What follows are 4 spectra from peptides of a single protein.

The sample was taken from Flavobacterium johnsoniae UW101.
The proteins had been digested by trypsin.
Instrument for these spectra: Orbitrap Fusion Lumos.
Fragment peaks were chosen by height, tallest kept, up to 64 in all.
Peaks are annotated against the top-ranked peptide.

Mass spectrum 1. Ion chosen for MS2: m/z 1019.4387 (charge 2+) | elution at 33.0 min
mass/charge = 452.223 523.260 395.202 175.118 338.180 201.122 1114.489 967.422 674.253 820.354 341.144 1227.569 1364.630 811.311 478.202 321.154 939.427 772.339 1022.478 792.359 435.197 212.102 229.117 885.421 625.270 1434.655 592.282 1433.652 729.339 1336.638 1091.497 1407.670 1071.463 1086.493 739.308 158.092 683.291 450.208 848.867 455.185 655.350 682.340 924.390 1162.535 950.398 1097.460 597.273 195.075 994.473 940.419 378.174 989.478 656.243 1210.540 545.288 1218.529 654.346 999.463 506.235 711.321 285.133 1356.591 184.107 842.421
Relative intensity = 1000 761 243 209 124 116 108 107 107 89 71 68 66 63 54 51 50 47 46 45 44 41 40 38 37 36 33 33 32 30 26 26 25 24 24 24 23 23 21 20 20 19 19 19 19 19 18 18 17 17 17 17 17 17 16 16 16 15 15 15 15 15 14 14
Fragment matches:
y1 +R 175.118
y2 +Y 338.180
y3 +G 395.202
y4 +G 452.223
y5 +A 523.260
y6 +C(+47.98) 674.253
y7 +H 811.311
y8 +L 924.390
y9 +F 1071.463
y10 +F 1218.529
b2 +DI 229.117
b6 683.291
b7 +H 820.354
b8 +F 967.422
b9 +F 1114.489
b10 +L 1227.569
b11 +H 1364.630
y1-NH3 158.092
y2-NH3 321.154
y3-NH3 378.174
y4-NH3 435.197
y5-NH3 506.235
b8-NH3 950.398
b9-NH3 1097.460
b10-NH3 1210.540
a2 201.122
a7 792.359
a8 939.427
a9 1086.493
a11 1336.638
NP-CO internal 184.107
NP internal 212.102
HF internal 285.133
PNE internal 341.144
NPNE internal 455.185
PNEH internal 478.202
HFFL internal 545.288
PNEHF internal 625.270
PNEHFF internal 772.339
ID: DINPNEHFFLHC(+47.98)AGGYR
Confidence: fairly confident, 90%
Not ruled out: n/a

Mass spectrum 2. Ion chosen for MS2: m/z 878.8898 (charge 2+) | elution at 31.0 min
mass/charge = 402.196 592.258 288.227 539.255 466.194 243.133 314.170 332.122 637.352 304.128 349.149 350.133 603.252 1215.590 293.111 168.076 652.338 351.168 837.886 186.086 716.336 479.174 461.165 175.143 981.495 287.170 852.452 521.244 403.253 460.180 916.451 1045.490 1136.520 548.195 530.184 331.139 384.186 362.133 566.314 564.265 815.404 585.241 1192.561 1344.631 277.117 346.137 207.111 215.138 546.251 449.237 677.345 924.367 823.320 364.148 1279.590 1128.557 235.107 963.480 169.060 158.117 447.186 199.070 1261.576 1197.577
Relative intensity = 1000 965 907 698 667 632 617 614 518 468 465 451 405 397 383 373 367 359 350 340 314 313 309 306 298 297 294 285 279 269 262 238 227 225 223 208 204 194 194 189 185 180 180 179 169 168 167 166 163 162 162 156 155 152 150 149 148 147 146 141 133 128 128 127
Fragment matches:
y3 +GM(+15.99)K 351.168
y4 +N(+0.98) 466.194
y5 +H 603.252
y6 +L 716.336
y7 +V 815.404
y8 +T 916.451
y9 +E 1045.490
y10 +F 1192.561
y11 +S 1279.590
b2 +QG 186.086
b3 +Y 349.149
y2-NH3 277.117
y3-CH4SO 287.170
y4-CH4SO 402.196
y5-CH4SO 539.255
y6-CH4SO 652.338
y8-CH4SO 852.452
y9-CH4SO 981.495
y10-CH4SO 1128.557
y11-CH4SO 1215.590
y11-H2O 1261.576
y12-CH4SO 1344.631
b2-H2O 168.076
b2-NH3 169.060
b3-H2O 331.139
b3-NH3 332.122
b4-H2O 460.180
b4-NH3 461.165
b5-NH3 548.195
b7-H2O 823.320
b8-H2O 924.367
b10-H2O 1136.520
ESF-H2O internal 346.137
GYE internal 350.133
ESF internal 364.148
ID: QGYESFETVLHN(+0.98)GM(+15.99)K
Confidence: confident, 98%
Not ruled out: n/a

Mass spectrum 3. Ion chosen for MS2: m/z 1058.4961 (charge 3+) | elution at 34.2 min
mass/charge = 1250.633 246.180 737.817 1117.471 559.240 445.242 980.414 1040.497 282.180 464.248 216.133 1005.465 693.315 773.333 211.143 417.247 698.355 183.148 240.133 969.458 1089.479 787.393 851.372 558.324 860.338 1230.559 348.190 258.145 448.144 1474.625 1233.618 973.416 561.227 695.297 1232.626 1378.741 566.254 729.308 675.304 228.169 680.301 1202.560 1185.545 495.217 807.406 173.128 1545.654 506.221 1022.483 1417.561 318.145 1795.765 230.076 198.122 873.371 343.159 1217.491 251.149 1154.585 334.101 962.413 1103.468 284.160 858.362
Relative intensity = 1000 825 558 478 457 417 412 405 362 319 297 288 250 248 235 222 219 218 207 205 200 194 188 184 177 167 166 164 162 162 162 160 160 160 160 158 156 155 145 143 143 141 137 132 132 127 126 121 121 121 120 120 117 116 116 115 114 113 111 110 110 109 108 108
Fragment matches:
y2 +VK 246.180
y3 +W(+31.99) 464.248
y5 +ND 693.315
y7 +YI 969.458
y8 +A 1040.497
y10 +PL 1250.633
y11 +K 1378.741
b2 +KE 258.145
b7 851.372
b8 +E 980.414
b9 +H 1117.471
b9++ 559.240
b10 +I 1230.559
b11++ +E 680.301
b12 +D 1474.625
b12++ 737.817
b13 +A 1545.654
b13++ 773.333
b15 +YS 1795.765
y2-H2O 228.169
y5-H2O 675.304
y8-H2O 1022.483
y10-H2O 1232.626
y10-NH3 1233.618
b2-H2O 240.133
b8-H2O 962.413
b12-NH3++ 729.308
a9 1089.479
a10 1202.560
PL-CO internal 183.148
SK-H2O internal 198.122
PL internal 211.143
SK internal 216.133
ND internal 230.076
HI internal 251.149
PLA internal 282.180
W(+31.99)V internal 318.145
DW(+31.99) internal 334.101
IND internal 343.159
LAY internal 348.190
PLAY internal 445.242
NDW(+31.99) internal 448.144
HIED internal 495.217
YIND internal 506.221
PLAYI internal 558.324
INDW(+31.99) internal 561.227
ID: KETEYEAEHIEDAYSKPLAYINDW(+31.99)VK
Confidence: fairly confident, 90%
Not ruled out: n/a

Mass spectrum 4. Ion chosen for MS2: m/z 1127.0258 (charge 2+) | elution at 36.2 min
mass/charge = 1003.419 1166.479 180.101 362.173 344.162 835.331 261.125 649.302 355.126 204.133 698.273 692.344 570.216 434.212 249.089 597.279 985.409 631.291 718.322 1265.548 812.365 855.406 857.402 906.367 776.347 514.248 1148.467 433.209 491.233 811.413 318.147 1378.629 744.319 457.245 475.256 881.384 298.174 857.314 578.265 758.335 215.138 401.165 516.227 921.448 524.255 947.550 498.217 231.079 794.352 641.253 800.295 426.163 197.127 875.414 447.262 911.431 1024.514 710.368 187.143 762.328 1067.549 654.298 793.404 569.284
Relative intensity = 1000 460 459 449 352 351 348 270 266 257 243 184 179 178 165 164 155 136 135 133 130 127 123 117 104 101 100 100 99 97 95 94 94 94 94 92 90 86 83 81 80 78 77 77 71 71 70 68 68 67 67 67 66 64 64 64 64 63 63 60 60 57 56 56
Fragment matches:
y2 +GK 204.133
y3 +C(+47.98) 355.126
y4 +A 426.163
y6 +GS 570.216
y7 +A 641.253
y8 +G 698.273
y9 +H 835.331
y10 +A 906.367
y11 +P 1003.419
y12 +Y 1166.479
y13 +V 1265.548
y14 +I 1378.629
b2 +IM(+15.99) 261.125
b3 +T 362.173
b4 +L 475.256
b7 +ADD 776.347
b8 +V 875.414
y11-H2O 985.409
y12-H2O 1148.467
y18-NH3++ 881.384
b2-CH4SO 197.127
b3-CH4SO 298.174
b3-H2O 344.162
b4-H2O 457.245
b7-H2O 758.335
b8-CH4SO 811.413
b8-H2O 857.402
a4 447.262
TL-CO internal 187.143
TL internal 215.138
M(+15.99)T-H2O internal 231.079
M(+15.99)T internal 249.089
ADDV internal 401.165
M(+15.99)TLA internal 433.209
PAHGA internal 434.212
PAHGAG internal 491.233
ID: IM(+15.99)TLADDVIVYPAHGAGSAC(+47.98)GK
Confidence: fairly confident, 90%
Not ruled out: n/a

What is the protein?
Beta-lactamase domain protein (Fjoh_4881, A5FA92).

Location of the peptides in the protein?
IMTLADDVIVYPAHGAGSACGK (169-190), QGYESFETVLHNGMK (243-257), KETEYEAEHIEDAYSKPLAYINDWVK (385-410), DINPNEHFFLHCAGGYR (411-427).

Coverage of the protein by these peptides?
Out of 471 residues, 80; that is 17%.